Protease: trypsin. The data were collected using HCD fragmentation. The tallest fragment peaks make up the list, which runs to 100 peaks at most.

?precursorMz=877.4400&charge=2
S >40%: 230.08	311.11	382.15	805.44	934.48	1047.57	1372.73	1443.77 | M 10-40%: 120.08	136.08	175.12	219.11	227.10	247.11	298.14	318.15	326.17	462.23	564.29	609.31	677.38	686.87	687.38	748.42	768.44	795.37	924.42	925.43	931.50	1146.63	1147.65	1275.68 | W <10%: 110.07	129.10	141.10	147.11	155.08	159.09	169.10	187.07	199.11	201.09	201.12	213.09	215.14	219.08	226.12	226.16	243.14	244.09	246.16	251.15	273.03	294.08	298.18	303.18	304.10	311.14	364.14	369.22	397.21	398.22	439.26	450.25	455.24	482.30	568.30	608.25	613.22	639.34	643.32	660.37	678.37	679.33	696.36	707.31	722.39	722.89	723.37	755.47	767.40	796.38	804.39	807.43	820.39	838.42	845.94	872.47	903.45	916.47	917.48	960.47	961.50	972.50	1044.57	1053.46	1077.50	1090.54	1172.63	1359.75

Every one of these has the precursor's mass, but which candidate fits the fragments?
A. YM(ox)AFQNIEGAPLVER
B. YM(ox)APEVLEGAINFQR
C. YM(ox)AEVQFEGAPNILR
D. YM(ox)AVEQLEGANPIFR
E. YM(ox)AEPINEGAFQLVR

B - YM(ox)APEVLEGAINFQR. Number of matched b and y ions: 7 for A, 20 for B, 7 for C, 8 for D and 9 for E.

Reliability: high, 99%
Matched peaks:
120.08	imm(F)
136.08	imm(Y)
141.10	int. AP-CO
169.10	int. AP
175.12	y1+
187.07	int. EG
199.11	int. PE-CO
215.14	int. LE-CO
219.08	int. M(ox)A
227.10	int. PE
243.14	int. LE
247.11	b2-CH4SO+
298.14	int. APE
303.18	y2+
311.11	b2+
318.15	b3-CH4SO+
326.17	int. PEV
364.14	b3-H2O+
382.15	b3+
397.21	int. APEV
439.26	int. PEVL
450.25	y3+
564.29	y4+
568.30	int. PEVLE
608.25	b5+
643.32	b6-CH4SO+
677.38	y5+
686.87	y12++
687.38	y12++ M+1
707.31	b6+
722.39	y13++
722.89	y13++ M+1
748.42	y6+
805.44	y7+
916.47	y8-H2O+
917.48	y8-H2O+ M+1
934.48	y8+
1047.57	y9+
1077.50	b10+
1146.63	y10+
1275.68	y11+
1372.73	y12+
1443.77	y13+